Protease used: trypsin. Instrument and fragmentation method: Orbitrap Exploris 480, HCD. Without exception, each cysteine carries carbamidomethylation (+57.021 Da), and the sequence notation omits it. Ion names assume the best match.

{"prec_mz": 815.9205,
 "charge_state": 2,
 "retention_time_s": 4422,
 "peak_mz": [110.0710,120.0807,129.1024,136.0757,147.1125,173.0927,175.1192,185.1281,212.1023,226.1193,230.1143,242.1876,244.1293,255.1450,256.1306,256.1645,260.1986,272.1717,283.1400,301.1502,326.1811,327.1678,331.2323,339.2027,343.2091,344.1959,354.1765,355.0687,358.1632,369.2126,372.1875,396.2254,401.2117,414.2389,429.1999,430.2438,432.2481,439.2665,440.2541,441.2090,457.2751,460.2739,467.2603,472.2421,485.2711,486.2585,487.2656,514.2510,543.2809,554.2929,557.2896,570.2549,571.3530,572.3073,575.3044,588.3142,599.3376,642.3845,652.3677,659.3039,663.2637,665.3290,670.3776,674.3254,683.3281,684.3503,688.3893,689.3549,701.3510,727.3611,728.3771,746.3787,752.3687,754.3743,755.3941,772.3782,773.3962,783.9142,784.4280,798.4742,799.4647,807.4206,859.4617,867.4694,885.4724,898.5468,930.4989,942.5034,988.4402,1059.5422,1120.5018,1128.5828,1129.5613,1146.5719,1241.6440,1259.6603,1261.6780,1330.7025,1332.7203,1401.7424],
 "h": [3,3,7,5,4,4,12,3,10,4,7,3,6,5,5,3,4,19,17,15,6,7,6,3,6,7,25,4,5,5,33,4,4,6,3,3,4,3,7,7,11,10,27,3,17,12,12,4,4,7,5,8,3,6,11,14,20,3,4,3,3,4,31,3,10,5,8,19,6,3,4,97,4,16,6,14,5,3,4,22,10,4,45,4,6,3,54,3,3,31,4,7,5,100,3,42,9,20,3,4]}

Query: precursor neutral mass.
Result 1629.826 Da; calc: (m/z − 1.00728) × 2.

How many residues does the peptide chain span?
18 residues.

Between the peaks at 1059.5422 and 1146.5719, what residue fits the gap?
Observed difference: 87.0297. Matching residue: serine (S). Residue mass: 87.0320.

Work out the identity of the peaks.
y12 at 1146.5719 | y8 at 746.3787 | y10 at 930.4989 | y9 at 859.4617 | y13 at 1259.6603 | b5 at 372.1875 | y11 at 1059.5422 | b6-H2O at 467.2603 | b5-H2O at 354.1765 | y14 at 1330.7025 | y2 at 272.1717 | y7 at 689.3549 | b6 at 485.2711 | b4-H2O at 283.1400 | b9-H2O at 754.3743 | b4 at 301.1502 | b9 at 772.3782 | y6 at 588.3142 | y5 at 487.2656 | y1 at 175.1192 | a6 at 457.2751 | b8-H2O at 683.3281 | b3-H2O at 212.1023 | a5 at 344.1959 | b7-H2O at 554.2929 | y12-H2O at 1128.5828 | b3 at 230.1143 | y3 at 343.2091 | y3-NH3 at 326.1811 | b8 at 701.3510 | b7 at 572.3073 | b10 at 885.4724 | int. TAA at 244.1293 | int. SAP at 256.1306 | y12-NH3 at 1129.5613 | y2-NH3 at 255.1450 | y8-H2O at 728.3771 | int. TA at 173.0927 | int. TAA-H2O at 226.1193 | p-NH3^2 at 807.4206 | b10-H2O at 867.4694 | y15 at 1401.7424 | y4 at 430.2438 | y13-H2O at 1241.6440 | int. AL at 185.1281 | int. AAL at 256.1645 | b11 at 942.5034

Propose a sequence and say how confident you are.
{"AGTAALSEALGTTGSAPR": "near certain"}

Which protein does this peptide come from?
Acetolactate synthase subunit (pRL100055, Q1M876, Rhizobium johnstonii), residues 320 to 337; it is shared, with other genes numbering 1.

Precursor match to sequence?
The computed m/z is 815.9234; the error is therefore -3.5 ppm.

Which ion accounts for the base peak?
m/z 1146.5719: y12, the last 12 residues (SEALGTTGSAPR), charge 1+.

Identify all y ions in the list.
y1, y2, y3, y4, y5, y6, y7, y8, y9, y10, y11, y12, y13, y14 and y15.